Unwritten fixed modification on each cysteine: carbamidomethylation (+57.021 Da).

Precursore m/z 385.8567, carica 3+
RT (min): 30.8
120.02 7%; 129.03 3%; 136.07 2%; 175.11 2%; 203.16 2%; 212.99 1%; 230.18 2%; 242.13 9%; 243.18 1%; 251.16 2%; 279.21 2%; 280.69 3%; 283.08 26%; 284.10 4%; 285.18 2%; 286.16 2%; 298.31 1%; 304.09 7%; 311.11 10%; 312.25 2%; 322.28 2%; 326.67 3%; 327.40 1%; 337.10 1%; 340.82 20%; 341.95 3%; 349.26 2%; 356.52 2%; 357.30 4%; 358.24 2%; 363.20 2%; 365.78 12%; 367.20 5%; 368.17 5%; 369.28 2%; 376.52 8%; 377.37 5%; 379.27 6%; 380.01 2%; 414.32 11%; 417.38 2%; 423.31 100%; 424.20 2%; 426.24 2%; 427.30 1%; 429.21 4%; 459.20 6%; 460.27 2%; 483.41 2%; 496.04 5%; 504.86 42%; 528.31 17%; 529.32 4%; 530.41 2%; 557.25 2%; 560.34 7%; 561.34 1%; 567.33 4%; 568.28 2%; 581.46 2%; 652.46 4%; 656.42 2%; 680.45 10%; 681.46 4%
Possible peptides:
1. FYDGLTFHR | 99%
Calculated mass: 1154.5509 Da | Protein match: Peptidyl-prolyl cis-trans isomerase B (ppiB, P35137) | Location: 38-46 | Organism: Bacillus subtilis | Neutral mass: 1154.548 Da | Order taken from the database: F7-H8
Peak identities:
120.02 7% ?; 129.03 3% ?; 136.07 2% imm Y; 175.11 2% y1; 203.16 2% ?; 212.99 1% ?; 230.18 2% ?; 242.13 9% b4++; 243.18 1% ?; 251.16 2% ?; 279.21 2% ?; 280.69 3% y4++; 283.08 26% a2; 284.10 4% ?; 285.18 2% ?; 286.16 2% ?; 298.31 1% ?; 304.09 7% ?; 311.11 10% b2; 312.25 2% ?; 322.28 2% ?; 326.67 3% ?; 327.40 1% ?; 337.10 1% ?; 340.82 20% ?; 341.95 3% ?; 349.26 2% ?; 356.52 2% ?; 357.30 4% ?; 358.24 2% ?; 363.20 2% ?; 365.78 12% y6++; 367.20 5% ?; 368.17 5% ?; 369.28 2% ?; 376.52 8% ?; 377.37 5% ?; 379.27 6% ?; 380.01 2% ?; 414.32 11% ?; 417.38 2% ?; 423.31 100% y7++; 424.20 2% ?; 426.24 2% b3; 427.30 1% ?; 429.21 4% ?; 459.20 6% y3; 460.27 2% y3 iso1; 483.41 2% ?; 496.04 5% ?; 504.86 42% y8++; 528.31 17% ?; 529.32 4% ?; 530.41 2% ?; 557.25 2% ?; 560.34 7% y4; 561.34 1% y4 iso1; 567.33 4% ?; 568.28 2% ?; 581.46 2% ?; 652.46 4% ?; 656.42 2% ?; 680.45 10% ?; 681.46 4% ?

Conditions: Sample from Bacillus subtilis subsp. subtilis str. 168. Sample details: strain: 168 trp+; material: cells (intracellular proteins); extract: Arg-C digest; method: LTQ Orbitrap Elite, CID. Precursors were fragmented using CID. Low-resolution MS/MS; allow 0.5 m/z on fragment masses.